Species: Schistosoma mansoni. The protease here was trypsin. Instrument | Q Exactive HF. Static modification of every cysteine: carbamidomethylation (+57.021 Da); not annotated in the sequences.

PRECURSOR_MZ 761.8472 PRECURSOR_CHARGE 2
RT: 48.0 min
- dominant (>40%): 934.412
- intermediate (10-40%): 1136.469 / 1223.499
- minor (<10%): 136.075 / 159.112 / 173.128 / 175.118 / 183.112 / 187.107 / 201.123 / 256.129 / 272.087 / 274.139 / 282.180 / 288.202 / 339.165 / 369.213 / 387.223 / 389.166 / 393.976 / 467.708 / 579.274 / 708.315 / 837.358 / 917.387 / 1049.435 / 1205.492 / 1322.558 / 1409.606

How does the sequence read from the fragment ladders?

Since the precursor at m/z 761.8472 has charge 2+, its neutral mass is 1521.680 Da.

y fragments, read from the C-terminus, starting with one water and one proton (19.018):
y1 175.118: +156.100 = R
y2 288.202: +113.084 = L/I
y4 579.274: +291.072 = maybe C(+57.02) + M; order not shown
y5 708.315: +129.041 = E
y6 837.358: +129.043 = E
y7 934.412: +97.054 = P
y8 1049.435: +115.023 = D
y9 1136.469: +87.034 = S
y10 1223.499: +87.030 = S
y11 1322.558: +99.059 = V
y12 1409.606: +87.048 = S
How far from the last y ion to MH+? 113.08 = L/I

b-ion ladder, read starting at the N-terminus, from a single proton (1.007):
b2 201.123: +200.116 = maybe L/I + S, or T + V; order not shown
b4 387.223: +186.100 = maybe S + V; order not shown

Together the steps give LSVSSDPEE{291.072}LR, with each open stretch written as its mass. L is written for L/I.

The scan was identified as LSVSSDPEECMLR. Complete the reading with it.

291.072: C[+57.0215]M, 291.071 by calculation
Its calculated mass is 1521.680 Da, and the precursor gives 1521.680.

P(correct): 99%
Peaks accounted for:
  159.11 internal SV-CO
  173.13 a2
  175.12 y1
  183.11 b2-H2O
  187.11 internal SV
  201.12 b2
  256.13 internal SVS-H2O
  274.14 internal SVS
  282.18 b3-H2O
  288.20 y2
  369.21 b4-H2O
  387.22 b4
  389.17 internal VSSD
  467.71 y7++
  579.27 y4
  708.32 y5
  837.36 y6
  917.39 y7-NH3
  934.41 y7
  1049.44 y8
  1136.47 y9
  1205.49 y10-H2O
  1223.50 y10
  1322.56 y11
  1409.61 y12